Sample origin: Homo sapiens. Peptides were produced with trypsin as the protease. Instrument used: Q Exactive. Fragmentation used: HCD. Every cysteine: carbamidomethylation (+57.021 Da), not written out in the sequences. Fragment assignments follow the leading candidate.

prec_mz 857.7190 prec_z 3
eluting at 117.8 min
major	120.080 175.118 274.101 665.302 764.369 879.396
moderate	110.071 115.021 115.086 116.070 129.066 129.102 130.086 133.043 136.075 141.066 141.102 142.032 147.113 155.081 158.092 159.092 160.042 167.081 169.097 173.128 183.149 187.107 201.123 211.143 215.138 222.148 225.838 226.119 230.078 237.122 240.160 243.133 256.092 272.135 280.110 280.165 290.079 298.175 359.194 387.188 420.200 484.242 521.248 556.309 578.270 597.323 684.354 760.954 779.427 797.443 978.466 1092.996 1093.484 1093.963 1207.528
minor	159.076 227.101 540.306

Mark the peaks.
[(175.12, "y1+ +R"), (420.20, "y3+ +MN"), (521.25, "y4+ +T"), (578.27, "y5+ +G"), (665.30, "y6+ +S"), (764.37, "y7+ +V"), (879.40, "y8+ +D"), (978.47, "y9+ +V"), (1093.48, "y10+ +D"), (1207.53, "y11+ +N"), (1093.00, "y19++"), (159.08, "b2+ +AS"), (274.10, "b3+ +D"), (387.19, "b4+ +L"), (484.24, "b5+ +P"), (597.32, "b6+ +L"), (684.35, "b7+ +S"), (797.44, "b8+ +I"), (158.09, "y1-NH3+"), (272.14, "y2-NH3+"), (141.07, "b2-H2O+"), (256.09, "b3-H2O+"), (779.43, "b8-H2O+"), (359.19, "a4+"), (169.10, "int. VS-H2O"), (173.13, "int. LS-CO"), (183.15, "int. LP-CO"), (187.11, "int. VS"), (201.12, "int. LS"), (211.14, "int. LP"), (215.14, "int. IE-CO"), (230.08, "int. ND"), (243.13, "int. IE"), (280.17, "int. PLS-H2O"), (290.08, "int. EC"), (298.18, "int. PLS"), (120.08, "imm. F"), (133.04, "imm. C(cam)")]

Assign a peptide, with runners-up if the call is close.
ASDLPLSIECFMNDVDVSGTMNR (prob. 99%)

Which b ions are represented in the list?
b2, b3, b4, b5, b6, b7 and b8.

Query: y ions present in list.
y1, y3, y4, y5, y6, y7, y8, y9, y10, y11 and y19.

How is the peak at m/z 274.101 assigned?
m/z 274.101, ion b3+, the first 3 residues (ASD), charge 1+.